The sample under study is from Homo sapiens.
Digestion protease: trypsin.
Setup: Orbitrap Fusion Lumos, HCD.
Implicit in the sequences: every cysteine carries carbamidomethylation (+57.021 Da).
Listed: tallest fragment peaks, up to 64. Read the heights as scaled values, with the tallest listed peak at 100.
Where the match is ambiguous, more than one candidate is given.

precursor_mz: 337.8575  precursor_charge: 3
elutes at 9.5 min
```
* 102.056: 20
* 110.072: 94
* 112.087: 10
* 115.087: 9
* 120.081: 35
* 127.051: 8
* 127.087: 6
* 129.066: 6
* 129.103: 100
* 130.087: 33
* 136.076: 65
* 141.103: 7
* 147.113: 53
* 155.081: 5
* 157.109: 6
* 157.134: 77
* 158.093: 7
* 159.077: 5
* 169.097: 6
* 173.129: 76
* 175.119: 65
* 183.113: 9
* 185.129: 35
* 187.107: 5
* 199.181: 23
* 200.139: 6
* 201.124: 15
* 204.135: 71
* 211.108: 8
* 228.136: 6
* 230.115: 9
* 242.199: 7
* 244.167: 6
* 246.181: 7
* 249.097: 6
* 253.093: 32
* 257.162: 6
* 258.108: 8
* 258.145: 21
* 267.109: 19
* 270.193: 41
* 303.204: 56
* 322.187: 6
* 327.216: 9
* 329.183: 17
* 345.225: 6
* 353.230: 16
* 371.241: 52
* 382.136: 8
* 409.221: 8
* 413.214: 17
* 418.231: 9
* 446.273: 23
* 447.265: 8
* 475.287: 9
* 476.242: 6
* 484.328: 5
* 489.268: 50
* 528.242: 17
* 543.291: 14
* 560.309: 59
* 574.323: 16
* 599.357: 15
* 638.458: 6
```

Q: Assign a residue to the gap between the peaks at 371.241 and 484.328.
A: The spacing comes out at 113.087. That corresponds to leucine or isoleucine (L/I), residue mass 113.084.

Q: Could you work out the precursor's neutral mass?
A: 1010.551 Da, obtained as 3 × (m/z − 1.00728).

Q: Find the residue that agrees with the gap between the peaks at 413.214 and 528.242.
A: For a gap of 115.028, the match is aspartate (D), with residue mass 115.027.

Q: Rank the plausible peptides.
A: RLTLDHEK, secure, 99%

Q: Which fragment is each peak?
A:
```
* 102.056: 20 [immonium E]
* 110.072: 94 [immonium H]
* 112.087: 10 [immonium R-NH3]
* 115.087: 9 [?]
* 120.081: 35 [?]
* 127.051: 8 [?]
* 127.087: 6 [b2-NH3^2+]
* 129.066: 6 [?]
* 129.103: 100 [y1-H2O]
* 130.087: 33 [y1-NH3]
* 136.076: 65 [?]
* 141.103: 7 [?]
* 147.113: 53 [y1]
* 155.081: 5 [?]
* 157.109: 6 [?]
* 157.134: 77 [?]
* 158.093: 7 [?]
* 159.077: 5 [?]
* 169.097: 6 [?]
* 173.129: 76 [?]
* 175.119: 65 [?]
* 183.113: 9 [?]
* 185.129: 35 [?]
* 187.107: 5 [?]
* 199.181: 23 [?]
* 200.139: 6 [?]
* 201.124: 15 [?]
* 204.135: 71 [?]
* 211.108: 8 [?]
* 228.136: 6 [?]
* 230.115: 9 [?]
* 242.199: 7 [a2]
* 244.167: 6 [?]
* 246.181: 7 [?]
* 249.097: 6 [?]
* 253.093: 32 [?]
* 257.162: 6 [?]
* 258.108: 8 [?]
* 258.145: 21 [y2-H2O]
* 267.109: 19 [?]
* 270.193: 41 [b2]
* 303.204: 56 [?]
* 322.187: 6 [?]
* 327.216: 9 [?]
* 329.183: 17 [?]
* 345.225: 6 [?]
* 353.230: 16 [b3-H2O]
* 371.241: 52 [b3]
* 382.136: 8 [internal-DHE]
* 409.221: 8 [?]
* 413.214: 17 [y3]
* 418.231: 9 [?]
* 446.273: 23 [?]
* 447.265: 8 [?]
* 475.287: 9 [?]
* 476.242: 6 [?]
* 484.328: 5 [b4]
* 489.268: 50 [?]
* 528.242: 17 [y4]
* 543.291: 14 [?]
* 560.309: 59 [?]
* 574.323: 16 [?]
* 599.357: 15 [b5]
* 638.458: 6 [?]
```